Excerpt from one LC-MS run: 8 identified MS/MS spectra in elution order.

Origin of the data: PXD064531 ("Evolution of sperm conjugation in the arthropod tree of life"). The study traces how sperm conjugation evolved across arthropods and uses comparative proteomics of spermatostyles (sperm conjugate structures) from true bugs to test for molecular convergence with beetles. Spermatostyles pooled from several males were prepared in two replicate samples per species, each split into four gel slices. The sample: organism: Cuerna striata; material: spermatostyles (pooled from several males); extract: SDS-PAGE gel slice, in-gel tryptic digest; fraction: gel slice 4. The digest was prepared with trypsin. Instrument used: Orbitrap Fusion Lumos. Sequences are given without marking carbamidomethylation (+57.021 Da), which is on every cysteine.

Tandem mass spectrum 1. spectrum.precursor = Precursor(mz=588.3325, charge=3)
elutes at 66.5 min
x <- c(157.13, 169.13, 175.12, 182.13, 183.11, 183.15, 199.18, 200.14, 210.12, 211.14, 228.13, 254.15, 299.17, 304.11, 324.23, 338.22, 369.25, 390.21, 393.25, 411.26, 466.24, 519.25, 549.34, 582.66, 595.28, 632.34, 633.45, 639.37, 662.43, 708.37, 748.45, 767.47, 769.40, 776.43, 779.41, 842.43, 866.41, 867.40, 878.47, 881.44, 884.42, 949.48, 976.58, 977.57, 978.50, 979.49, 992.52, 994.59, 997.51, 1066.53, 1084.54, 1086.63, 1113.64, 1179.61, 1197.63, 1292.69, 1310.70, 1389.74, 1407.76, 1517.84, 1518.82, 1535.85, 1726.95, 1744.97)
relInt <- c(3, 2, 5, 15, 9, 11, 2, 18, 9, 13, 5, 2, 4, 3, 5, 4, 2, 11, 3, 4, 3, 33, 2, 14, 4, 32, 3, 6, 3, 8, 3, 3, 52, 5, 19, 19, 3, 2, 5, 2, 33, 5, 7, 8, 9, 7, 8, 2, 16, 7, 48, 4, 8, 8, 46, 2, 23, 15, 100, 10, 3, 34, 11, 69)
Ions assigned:
| m/z | ion |
|---|---|
| 175.12 | y1 +R |
| 390.21 | y3 +SQ |
| 519.25 | y4 +E |
| 632.34 | y5 +I |
| 769.40 | y6 +H |
| 884.42 | y7 +D |
| 997.51 | y8 +L |
| 1084.54 | y9 +S |
| 1197.63 | y10 +L |
| 1310.70 | y11 +L |
| 1407.76 | y12 +P |
| 1535.85 | y13 +K |
| 228.13 | b2 +QV |
| 994.59 | b9 |
| 866.41 | y7-H2O |
| 867.40 | y7-NH3 |
| 979.49 | y8-H2O |
| 1066.53 | y9-H2O |
| 1179.61 | y10-H2O |
| 1389.74 | y12-H2O |
| 1517.84 | y13-H2O |
| 1518.82 | y13-NH3 |
| 210.12 | b2-H2O |
| 338.22 | b3-H2O |
| 549.34 | b5-NH3 |
| 662.43 | b6-NH3 |
| 976.58 | b9-H2O |
| 977.57 | b9-NH3 |
| 1113.64 | b10-H2O |
| 200.14 | a2 |
| 582.66 | prec-NH3(3+) |
| 183.15 | PL-CO internal |
| 211.14 | PL internal |
| 324.23 | PLL internal |
| 411.26 | PLLS internal |
| 639.37 | PLLSLD internal |
Best candidate: QVKPLLSLDHIESQR
Estimated probability: 0.99
PTMs: none; Molecular formula: C77H131N23O24; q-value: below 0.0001; Observed mass: 1761.976 Da

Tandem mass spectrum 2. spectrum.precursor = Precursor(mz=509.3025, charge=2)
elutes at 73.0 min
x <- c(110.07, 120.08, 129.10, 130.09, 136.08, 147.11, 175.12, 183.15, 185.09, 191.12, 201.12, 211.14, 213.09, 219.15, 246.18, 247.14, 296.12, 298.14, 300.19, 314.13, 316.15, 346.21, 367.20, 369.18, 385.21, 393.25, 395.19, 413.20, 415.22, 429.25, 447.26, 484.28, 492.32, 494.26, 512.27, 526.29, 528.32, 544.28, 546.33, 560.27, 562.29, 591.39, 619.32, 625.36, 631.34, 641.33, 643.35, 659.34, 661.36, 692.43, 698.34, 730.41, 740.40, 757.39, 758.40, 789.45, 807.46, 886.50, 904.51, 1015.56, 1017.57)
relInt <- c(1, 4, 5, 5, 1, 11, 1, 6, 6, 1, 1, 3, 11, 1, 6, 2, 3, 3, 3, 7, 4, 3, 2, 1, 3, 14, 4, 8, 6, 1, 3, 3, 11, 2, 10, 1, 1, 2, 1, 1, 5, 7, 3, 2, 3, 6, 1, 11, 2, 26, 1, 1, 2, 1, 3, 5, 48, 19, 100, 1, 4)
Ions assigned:
| m/z | ion |
|---|---|
| 147.11 | y1 +K |
| 246.18 | y2 +V |
| 393.25 | y3 +F |
| 492.32 | y4 +V |
| 591.39 | y5 +V |
| 692.43 | y6 +T |
| 807.46 | y7 +D |
| 904.51 | y8 +P |
| 211.14 | b2 +LP |
| 526.29 | b5 +DTV |
| 625.36 | b6 +V |
| 129.10 | y1-H2O |
| 130.09 | y1-NH3 |
| 789.45 | y7-H2O |
| 886.50 | y8-H2O |
| 183.15 | a2 |
| 185.09 | PD-CO internal |
| 201.12 | TV internal |
| 213.09 | PD internal |
| 219.15 | VF-CO internal |
| 247.14 | VF internal |
| 296.12 | PDT-H2O internal |
| 298.14 | DTV-H2O internal |
| 300.19 | TVV internal |
| 314.13 | PDT internal |
| 316.15 | DTV internal |
| 346.21 | VVF internal |
| 413.20 | PDTV internal |
| 415.22 | DTVV internal |
| 447.26 | TVVF internal |
| 512.27 | PDTVV internal |
| 659.34 | PDTVVF internal |
| 120.08 | Imm-F |
Best candidate: LPDTVVFVK
Estimated probability: 0.99
PTMs: none; Molecular formula: C49H80N10O13; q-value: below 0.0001; Observed mass: 1016.590 Da

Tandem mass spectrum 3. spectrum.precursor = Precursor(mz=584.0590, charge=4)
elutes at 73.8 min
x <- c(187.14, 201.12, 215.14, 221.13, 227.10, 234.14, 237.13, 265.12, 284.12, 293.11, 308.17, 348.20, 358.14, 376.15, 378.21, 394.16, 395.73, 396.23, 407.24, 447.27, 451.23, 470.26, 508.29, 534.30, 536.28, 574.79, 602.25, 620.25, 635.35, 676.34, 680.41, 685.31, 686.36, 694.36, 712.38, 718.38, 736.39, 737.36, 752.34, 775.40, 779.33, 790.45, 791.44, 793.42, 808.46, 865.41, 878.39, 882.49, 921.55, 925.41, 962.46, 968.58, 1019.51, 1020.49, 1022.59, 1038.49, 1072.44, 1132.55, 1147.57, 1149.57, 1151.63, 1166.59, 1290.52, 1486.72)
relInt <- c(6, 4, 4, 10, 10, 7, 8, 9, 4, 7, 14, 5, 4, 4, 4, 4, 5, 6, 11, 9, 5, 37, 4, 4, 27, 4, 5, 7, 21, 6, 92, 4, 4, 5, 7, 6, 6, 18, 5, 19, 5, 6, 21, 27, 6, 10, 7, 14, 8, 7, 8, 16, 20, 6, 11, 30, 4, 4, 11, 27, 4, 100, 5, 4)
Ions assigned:
| m/z | ion |
|---|---|
| 234.14 | y2 +SK |
| 470.26 | y4 +HV |
| 680.41 | y6 +PI |
| 808.46 | y7 +Q |
| 921.55 | y8 +L |
| 1022.59 | y9 +T |
| 1151.63 | y10 +E |
| 308.17 | b3 +GIH |
| 407.24 | b4 +V |
| 536.28 | b5 +E |
| 635.35 | b6 +V |
| 736.39 | b7 +T |
| 793.42 | b8 +G |
| 1019.51 | b10 +PE |
| 790.45 | y7-H2O |
| 791.44 | y7-NH3 |
| 395.73 | y7-H2O(2+) |
| 396.23 | y7-NH3(2+) |
| 718.38 | b7-H2O |
| 775.40 | b8-H2O |
| 508.29 | a5 |
| 187.14 | TL-CO internal |
| 201.12 | VT internal |
| 215.14 | TL internal |
| 227.10 | PE internal |
| 237.13 | HV internal |
| 265.12 | EY-CO internal |
| 284.12 | GPE internal |
| 293.11 | EY internal |
| 348.20 | PIH internal |
| 376.15 | YET-H2O internal |
| 394.16 | YET internal |
| 447.27 | PIHV internal |
| 534.30 | PIHVS internal |
| 620.25 | PEYET internal |
Best candidate: GIHVEVTGPEYETLQPIHVSK
Estimated probability: 0.99
PTMs: none; Molecular formula: C105H165N27O33; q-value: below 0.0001; Observed mass: 2332.207 Da

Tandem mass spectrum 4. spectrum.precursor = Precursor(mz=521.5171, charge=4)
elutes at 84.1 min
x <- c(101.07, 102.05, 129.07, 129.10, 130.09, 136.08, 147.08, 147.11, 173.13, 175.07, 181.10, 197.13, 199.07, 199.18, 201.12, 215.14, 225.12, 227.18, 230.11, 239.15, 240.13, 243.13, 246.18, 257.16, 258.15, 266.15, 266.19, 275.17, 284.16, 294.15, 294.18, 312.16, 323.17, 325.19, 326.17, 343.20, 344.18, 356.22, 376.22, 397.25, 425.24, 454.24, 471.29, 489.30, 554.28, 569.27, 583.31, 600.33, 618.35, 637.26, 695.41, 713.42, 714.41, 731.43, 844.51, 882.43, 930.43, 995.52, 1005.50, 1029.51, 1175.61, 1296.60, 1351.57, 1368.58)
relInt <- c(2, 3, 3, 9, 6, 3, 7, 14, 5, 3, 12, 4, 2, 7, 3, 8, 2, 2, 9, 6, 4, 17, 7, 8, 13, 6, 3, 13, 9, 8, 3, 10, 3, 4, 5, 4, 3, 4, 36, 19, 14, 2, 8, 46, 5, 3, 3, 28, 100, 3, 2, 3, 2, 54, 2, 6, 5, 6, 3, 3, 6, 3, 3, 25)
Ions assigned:
| m/z | ion |
|---|---|
| 147.11 | y1 +K |
| 489.30 | y5 |
| 454.24 | b4 |
| 569.27 | b5 +D |
| 1368.58 | b11 |
| 129.10 | y1-H2O |
| 130.09 | y1-NH3 |
| 201.12 | y4-NH3(2+) |
| 471.29 | y5-H2O |
| 1351.57 | b11-NH3 |
| 102.05 | Imm-E |
| 136.08 | Imm-Y |
Best candidate: RPAEDYSYRDDILAALSK
Estimated probability: 0.90
PTMs: none; Molecular formula: C91H143N25O31; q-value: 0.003; Observed mass: 2082.039 Da

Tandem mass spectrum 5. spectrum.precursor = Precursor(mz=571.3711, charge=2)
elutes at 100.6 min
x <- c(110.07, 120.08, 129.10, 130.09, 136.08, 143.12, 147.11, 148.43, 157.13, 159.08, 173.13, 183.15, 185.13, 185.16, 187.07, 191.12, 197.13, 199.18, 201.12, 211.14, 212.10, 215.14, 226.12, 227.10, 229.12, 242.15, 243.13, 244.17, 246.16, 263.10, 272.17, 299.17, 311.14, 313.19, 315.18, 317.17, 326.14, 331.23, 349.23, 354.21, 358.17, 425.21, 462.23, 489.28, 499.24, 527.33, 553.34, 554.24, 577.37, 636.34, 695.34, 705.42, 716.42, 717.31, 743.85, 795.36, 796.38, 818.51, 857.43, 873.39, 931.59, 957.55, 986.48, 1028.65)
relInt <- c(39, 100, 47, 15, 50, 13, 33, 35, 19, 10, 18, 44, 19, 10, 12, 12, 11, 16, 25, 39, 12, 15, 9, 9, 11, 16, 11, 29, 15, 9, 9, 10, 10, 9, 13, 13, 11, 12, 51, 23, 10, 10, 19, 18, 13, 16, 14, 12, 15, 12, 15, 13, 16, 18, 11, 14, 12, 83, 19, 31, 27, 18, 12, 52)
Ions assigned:
| m/z | ion |
|---|---|
| 147.11 | y1 +K |
| 331.23 | y3 +AI |
| 577.37 | y5 +FV |
| 705.42 | y6 +Q |
| 818.51 | y7 +L |
| 931.59 | y8 +I |
| 1028.65 | y9 +P |
| 211.14 | b2 +LP |
| 129.10 | y1-H2O |
| 130.09 | y1-NH3 |
| 183.15 | a2 |
| 120.08 | Imm-F |
Best candidate: LPILQFVAIK
Estimated probability: 0.99
PTMs: none; Molecular formula: C57H96N12O12; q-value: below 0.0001; Observed mass: 1140.728 Da

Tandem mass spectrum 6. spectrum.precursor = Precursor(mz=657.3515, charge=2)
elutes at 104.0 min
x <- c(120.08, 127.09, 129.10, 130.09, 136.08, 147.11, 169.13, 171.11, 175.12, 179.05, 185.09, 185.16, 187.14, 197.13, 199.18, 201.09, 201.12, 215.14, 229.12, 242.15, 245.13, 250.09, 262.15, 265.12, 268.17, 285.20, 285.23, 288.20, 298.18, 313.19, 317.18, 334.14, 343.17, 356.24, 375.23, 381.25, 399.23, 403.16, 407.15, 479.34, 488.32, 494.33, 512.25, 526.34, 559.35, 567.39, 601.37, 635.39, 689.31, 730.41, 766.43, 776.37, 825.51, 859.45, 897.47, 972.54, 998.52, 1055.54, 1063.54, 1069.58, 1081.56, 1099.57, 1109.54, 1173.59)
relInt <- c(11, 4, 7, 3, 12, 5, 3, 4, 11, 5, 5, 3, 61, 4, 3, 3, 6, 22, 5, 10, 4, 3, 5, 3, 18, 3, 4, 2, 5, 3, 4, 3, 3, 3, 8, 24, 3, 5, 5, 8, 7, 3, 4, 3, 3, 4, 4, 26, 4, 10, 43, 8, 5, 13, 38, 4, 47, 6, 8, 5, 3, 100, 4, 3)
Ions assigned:
| m/z | ion |
|---|---|
| 175.12 | y1 +R |
| 262.15 | y2 +S |
| 375.23 | y3 +L |
| 488.32 | y4 +I |
| 635.39 | y5 +F |
| 766.43 | y6 +M |
| 897.47 | y7 +M |
| 998.52 | y8 +T |
| 1099.57 | y9 +T |
| 215.14 | b2 +TL |
| 245.13 | y2-NH3 |
| 1081.56 | y9-H2O |
| 197.13 | b2-H2O |
| 298.18 | b3-H2O |
| 399.23 | b4-H2O |
| 187.14 | a2 |
| 201.12 | LS internal |
| 334.14 | TTM internal |
| 120.08 | Imm-F |
Best candidate: TLTTMMFILSR
Estimated probability: 0.99
PTMs: none; Molecular formula: C58H100N14O16S2; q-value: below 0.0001; Observed mass: 1312.688 Da

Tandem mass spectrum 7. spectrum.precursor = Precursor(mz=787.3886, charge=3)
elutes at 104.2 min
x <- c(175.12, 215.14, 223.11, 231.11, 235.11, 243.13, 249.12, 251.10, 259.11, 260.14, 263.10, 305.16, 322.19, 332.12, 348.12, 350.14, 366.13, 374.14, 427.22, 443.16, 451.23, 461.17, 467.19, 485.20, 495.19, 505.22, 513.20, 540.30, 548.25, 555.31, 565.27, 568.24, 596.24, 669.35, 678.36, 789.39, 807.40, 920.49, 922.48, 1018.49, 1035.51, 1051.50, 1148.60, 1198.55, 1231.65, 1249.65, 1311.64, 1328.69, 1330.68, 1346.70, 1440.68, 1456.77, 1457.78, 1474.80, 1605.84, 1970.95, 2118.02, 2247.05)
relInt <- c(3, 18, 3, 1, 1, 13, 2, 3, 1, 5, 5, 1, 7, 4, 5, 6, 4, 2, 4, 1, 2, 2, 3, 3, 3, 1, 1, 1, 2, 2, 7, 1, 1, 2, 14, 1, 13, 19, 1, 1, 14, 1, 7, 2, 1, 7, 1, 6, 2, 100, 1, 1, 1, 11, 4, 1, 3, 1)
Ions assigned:
| m/z | ion |
|---|---|
| 175.12 | y1 +R |
| 322.19 | y2 +F |
| 451.23 | y3 +E |
| 565.27 | y4 +N |
| 678.36 | y5 +L |
| 807.40 | y6 +E |
| 920.49 | y7 +L |
| 1035.51 | y8 +D |
| 1148.60 | y9 +L |
| 1249.65 | y10 +T |
| 1346.70 | y11 +P |
| 1474.80 | y12 +K |
| 1605.84 | y13 +M |
| 1970.95 | y16 +DSY |
| 2118.02 | y17 +F |
| 2247.05 | y18 +E |
| 243.13 | b2 +IE |
| 1440.68 | b12 |
| 305.16 | y2-NH3 |
| 548.25 | y4-NH3 |
| 789.39 | y6-H2O |
| 1018.49 | y8-NH3 |
| 1231.65 | y10-H2O |
| 1328.69 | y11-H2O |
| 1457.78 | y12-NH3 |
| 215.14 | a2 |
| 223.11 | SY-CO internal |
| 235.11 | FD-CO internal |
| 251.10 | SY internal |
| 260.14 | MK internal |
| 263.10 | FD internal |
| 332.12 | FDS-H2O internal |
| 348.12 | DSY-H2O internal |
| 350.14 | FDS internal |
| 366.13 | DSY internal |
| 427.22 | PTLD internal |
| 513.20 | FDSY internal |
| 540.30 | PTLDL internal |
| 669.35 | PTLDLE internal |
Best candidate: IEFDSYMKPTLDLELNEFR
Estimated probability: 0.99
PTMs: none; Molecular formula: C107H162N24O34S; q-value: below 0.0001; Observed mass: 2359.144 Da

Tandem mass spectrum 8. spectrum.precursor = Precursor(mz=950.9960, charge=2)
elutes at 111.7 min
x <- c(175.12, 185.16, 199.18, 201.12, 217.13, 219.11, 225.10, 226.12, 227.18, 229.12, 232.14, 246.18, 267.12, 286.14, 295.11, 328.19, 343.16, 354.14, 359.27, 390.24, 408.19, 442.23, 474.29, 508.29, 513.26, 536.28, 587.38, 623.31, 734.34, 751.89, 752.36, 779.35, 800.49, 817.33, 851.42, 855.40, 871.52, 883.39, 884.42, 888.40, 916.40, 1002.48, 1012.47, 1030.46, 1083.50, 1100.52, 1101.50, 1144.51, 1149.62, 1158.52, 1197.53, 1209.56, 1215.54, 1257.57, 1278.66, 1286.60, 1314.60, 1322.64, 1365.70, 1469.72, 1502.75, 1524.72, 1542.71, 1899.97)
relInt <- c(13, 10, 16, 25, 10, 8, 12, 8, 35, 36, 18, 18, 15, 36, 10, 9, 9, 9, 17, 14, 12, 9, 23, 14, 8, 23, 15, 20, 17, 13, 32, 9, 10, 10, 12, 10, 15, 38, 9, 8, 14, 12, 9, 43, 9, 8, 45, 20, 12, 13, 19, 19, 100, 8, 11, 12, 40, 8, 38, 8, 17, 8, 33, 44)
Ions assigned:
| m/z | ion |
|---|---|
| 246.18 | y2 +VK |
| 359.27 | y3 +L |
| 474.29 | y4 +D |
| 587.38 | y5 +I |
| 800.49 | y8 +GGV |
| 871.52 | y9 +A |
| 1149.62 | y11 +MF |
| 1278.66 | y12 +E |
| 1365.70 | y13 +S |
| 1502.75 | y14 +H |
| 751.89 | y14(2+) |
| 229.12 | b2 +DL |
| 286.14 | b3 +G |
| 536.28 | b5 +IH |
| 623.31 | b6 +S |
| 752.36 | b7 +E |
| 883.39 | b8 +M |
| 1030.46 | b9 +F |
| 1101.50 | b10 +A |
| 1158.52 | b11 +G |
| 1215.54 | b12 +G |
| 1314.60 | b13 +V |
| 1542.71 | b15 +ID |
| 734.34 | b7-H2O |
| 1083.50 | b10-H2O |
| 1197.53 | b12-H2O |
| 1524.72 | b15-H2O |
| 201.12 | a2 |
| 508.29 | a5 |
| 855.40 | a8 |
| 219.11 | FA internal |
| 225.10 | HS internal |
| 328.19 | VID internal |
| 354.14 | HSE internal |
Best candidate: DLGIHSEMFAGGVIDLVK
Estimated probability: 0.99
PTMs: none; Molecular formula: C85H137N21O26S; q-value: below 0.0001; Observed mass: 1899.977 Da